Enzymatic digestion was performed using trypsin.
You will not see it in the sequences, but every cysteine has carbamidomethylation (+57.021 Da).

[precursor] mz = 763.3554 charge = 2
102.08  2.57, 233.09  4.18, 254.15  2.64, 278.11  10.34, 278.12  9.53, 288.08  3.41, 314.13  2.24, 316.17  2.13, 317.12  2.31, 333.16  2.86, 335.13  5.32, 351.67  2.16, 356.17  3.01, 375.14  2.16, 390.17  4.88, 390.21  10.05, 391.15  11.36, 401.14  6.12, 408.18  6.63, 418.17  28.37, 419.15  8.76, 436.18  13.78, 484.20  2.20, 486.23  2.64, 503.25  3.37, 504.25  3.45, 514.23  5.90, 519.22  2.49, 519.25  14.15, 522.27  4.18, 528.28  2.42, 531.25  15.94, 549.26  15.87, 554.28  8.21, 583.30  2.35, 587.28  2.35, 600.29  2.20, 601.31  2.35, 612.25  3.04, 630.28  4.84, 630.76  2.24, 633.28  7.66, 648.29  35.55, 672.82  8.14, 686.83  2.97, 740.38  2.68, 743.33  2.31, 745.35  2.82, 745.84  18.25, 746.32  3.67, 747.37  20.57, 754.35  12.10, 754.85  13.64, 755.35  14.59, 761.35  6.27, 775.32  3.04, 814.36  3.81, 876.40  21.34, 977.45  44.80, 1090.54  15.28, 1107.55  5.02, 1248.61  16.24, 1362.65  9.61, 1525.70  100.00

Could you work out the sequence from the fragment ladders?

Neutral mass 1524.696 Da (precursor m/z 763.3554, 2+).

The y series is read from the C-terminus and starts from water plus a proton (19.018):
y ion 390.21: +371.19 = a gap, not read here
y ion 519.25: +129.04 = E
y ion 648.29: +129.04 = E
y ion 747.37: +99.08 = V
y ion 876.40: +129.03 = E
y ion 977.45: +101.05 = T
y ion 1090.54: +113.09 = L/I
y ion 1248.61: +158.07 = perhaps A + S, or G + T (order unknown)
y ion 1362.65: +114.04 = N
Step from the last y ion to MH+: 163.05 = Y

Stepping through the b ions from the N-terminus, beginning from a proton (1.007):
b2 278.12: +277.11 = perhaps N + Y (order unknown)
b3 335.13: +57.01 = G
b4 436.18: +101.05 = T
b5 549.26: +113.08 = L/I

Combined: YNGTLTEVEE[371.19]. These steps give only the mass of each gap. I and L are not distinguished.

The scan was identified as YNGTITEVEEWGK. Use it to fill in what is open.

WGK weighs 371.196, for the gap of 371.19.
Calculated mass 1524.710 Da; observed 1524.696 Da.

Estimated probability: 0.99
Peak annotations: b_2 278.12 | b_3-18 317.12 | b_3 335.13 | y_3 390.21 | b_4-18 418.17 | b_4-17 419.15 | b_4 436.18 | y_4 519.25 | b_5-18 531.25 | b_5 549.26 | y_5-18 630.28 | b_6-17 633.28 | y_5 648.29 | y_12-18(2+) 672.82 | y_6 747.37 | prec-18(2+) 754.35 | prec-17(2+) 754.85 | prec-17(2+) iso1 755.35 | b_7-18 761.35 | y_7 876.40 | y_8 977.45 | y_9 1090.54 | y_11 1248.61 | y_12 1362.65 | prec 1525.70